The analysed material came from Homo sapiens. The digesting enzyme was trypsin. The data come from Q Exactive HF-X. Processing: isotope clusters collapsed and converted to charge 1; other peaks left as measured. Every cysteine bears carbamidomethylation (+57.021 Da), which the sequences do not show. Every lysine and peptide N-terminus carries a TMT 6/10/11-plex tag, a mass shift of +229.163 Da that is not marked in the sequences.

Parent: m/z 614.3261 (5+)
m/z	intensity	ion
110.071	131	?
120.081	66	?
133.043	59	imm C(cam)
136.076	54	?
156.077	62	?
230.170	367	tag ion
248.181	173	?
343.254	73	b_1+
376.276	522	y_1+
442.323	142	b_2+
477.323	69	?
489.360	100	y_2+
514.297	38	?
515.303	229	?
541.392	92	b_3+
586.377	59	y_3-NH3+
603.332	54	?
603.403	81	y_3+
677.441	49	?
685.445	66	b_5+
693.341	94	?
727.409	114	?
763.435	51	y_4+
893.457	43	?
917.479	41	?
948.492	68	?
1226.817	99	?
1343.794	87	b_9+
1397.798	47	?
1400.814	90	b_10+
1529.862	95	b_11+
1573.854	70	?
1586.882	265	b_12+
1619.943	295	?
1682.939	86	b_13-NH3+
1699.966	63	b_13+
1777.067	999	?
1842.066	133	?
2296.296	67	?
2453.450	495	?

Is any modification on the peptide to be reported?
No modification to report.

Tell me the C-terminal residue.
K, that is, lysine.

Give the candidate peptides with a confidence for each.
{"LVVSGADKDGEGLSTQCECNIK": "99%"}

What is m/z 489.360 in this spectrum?
The ion at m/z 489.360 is y_2+, corresponding to the last 2 residues (IK), charge 1+.